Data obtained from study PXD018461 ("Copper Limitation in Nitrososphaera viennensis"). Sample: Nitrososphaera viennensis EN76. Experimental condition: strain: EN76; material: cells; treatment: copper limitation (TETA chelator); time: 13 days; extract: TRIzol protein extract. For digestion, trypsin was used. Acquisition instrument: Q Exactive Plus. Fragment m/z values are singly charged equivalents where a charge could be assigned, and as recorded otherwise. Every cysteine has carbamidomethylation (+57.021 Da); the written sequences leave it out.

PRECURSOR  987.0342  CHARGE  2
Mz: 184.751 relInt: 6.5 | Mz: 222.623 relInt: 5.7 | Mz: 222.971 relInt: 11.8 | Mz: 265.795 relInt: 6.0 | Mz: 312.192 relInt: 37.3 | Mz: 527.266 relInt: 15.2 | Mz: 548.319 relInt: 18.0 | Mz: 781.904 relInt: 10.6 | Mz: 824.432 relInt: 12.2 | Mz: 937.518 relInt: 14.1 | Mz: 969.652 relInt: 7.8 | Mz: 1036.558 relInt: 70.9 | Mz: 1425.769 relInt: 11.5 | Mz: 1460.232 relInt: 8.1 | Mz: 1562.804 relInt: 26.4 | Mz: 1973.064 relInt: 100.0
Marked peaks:
- 1036.558: y9
- 1425.769: y12 +FEI
- 1562.804: y13 +H
- 781.904: y13²⁺
- 312.192: b3 +PTI
- 548.319: b5 +VH
- 824.432: b7 +FE
- 937.518: b8 +I
- 1973.064: p
Rank 1: PTIVHFEIPAHDIERAK
Certainty: very likely
Formula: C90H141N25O25 | Theoretical neutral mass: 1972.0530 Da | Precursor mass error: +0.4 ppm | Explained intensity: 83% | Backbone bonds with an ion: 5 of 16 | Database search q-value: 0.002 | Taxon: Nitrososphaera viennensis | Observed mass: 1972.054 Da | Order taken from the database: P1-I3, F6-E7, P9-K17